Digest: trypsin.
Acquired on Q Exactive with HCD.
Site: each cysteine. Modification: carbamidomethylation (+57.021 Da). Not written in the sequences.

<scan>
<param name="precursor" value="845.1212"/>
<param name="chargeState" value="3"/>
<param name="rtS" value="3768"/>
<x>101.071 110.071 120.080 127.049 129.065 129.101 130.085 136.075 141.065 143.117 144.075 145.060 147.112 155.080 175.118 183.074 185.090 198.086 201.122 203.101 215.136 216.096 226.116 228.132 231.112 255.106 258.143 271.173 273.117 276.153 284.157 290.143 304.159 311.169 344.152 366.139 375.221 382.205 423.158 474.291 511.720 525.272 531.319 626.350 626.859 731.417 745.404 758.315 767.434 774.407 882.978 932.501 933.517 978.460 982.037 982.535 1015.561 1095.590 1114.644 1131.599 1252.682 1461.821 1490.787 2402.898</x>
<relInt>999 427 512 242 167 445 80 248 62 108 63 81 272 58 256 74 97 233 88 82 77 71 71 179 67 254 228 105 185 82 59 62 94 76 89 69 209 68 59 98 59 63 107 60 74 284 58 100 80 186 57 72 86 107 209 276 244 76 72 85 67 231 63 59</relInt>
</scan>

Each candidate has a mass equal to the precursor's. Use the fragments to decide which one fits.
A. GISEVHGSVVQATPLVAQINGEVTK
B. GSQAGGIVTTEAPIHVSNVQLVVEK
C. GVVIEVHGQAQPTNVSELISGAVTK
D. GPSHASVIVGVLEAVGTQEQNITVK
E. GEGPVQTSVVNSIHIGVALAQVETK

Candidate B.

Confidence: firm, 99%
Explained peaks: 101.07: immonium Q | 129.10: y1-H2O | 110.07: immonium H | 731.42: y13^2+ | 982.54: y18^2+ isotope | 147.11: y1 | 255.11: b3-H2O | 1015.56: y9 | 127.05: b2-H2O | 1461.82: y13 | 258.14: y2-H2O | 982.04: y18^2+ | 375.22: y3 | 273.12: b3 | 228.13: internal GGI | 474.29: y4 | 344.15: b4 | 276.15: y2 | 145.06: b2 | 130.09: y1-NH3 | 1095.59: y21^2+ | 1114.64: y10 | 932.50: y17^2+ | 626.35: y11^2+